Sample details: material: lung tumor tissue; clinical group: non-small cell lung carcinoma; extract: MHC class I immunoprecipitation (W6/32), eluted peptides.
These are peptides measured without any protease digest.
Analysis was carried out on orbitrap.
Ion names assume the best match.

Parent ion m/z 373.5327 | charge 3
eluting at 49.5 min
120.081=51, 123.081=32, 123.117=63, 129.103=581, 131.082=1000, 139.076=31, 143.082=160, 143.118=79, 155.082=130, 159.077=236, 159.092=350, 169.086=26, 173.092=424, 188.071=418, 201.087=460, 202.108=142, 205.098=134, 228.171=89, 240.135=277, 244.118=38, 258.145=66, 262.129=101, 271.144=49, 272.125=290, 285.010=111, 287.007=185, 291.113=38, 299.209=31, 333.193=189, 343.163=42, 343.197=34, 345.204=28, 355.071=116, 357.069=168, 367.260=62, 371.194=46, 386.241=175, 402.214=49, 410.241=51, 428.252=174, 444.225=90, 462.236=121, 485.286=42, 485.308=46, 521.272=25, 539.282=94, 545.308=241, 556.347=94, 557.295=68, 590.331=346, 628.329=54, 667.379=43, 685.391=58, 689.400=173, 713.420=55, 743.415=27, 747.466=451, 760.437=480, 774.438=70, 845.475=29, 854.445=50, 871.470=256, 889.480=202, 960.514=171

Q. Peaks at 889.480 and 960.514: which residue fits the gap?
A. The gap equals 71.034 and corresponds to alanine (A), which has a residue mass of 71.037.

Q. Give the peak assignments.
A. {"y1": 205.098, "y2": 333.193, "y3": 462.236, "y4": 590.331, "y5": 689.400, "y5 2+": 345.204, "y6": 760.437, "y7": 889.480, "y8": 960.514, "b2": 159.077, "y3-H2O": 444.225, "y6-NH3": 743.415, "y7-H2O": 871.470, "a2": 131.082, "int(AAE)": 272.125, "int(AVK)": 299.209, "int(AAEA)": 343.163, "int(AEAV)": 371.194, "int(KEK)": 386.241, "int(EAVK)": 428.252, "int(VKEK)": 485.308, "imm(W)": 159.092}

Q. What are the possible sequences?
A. SAAEAVKEKW (confident)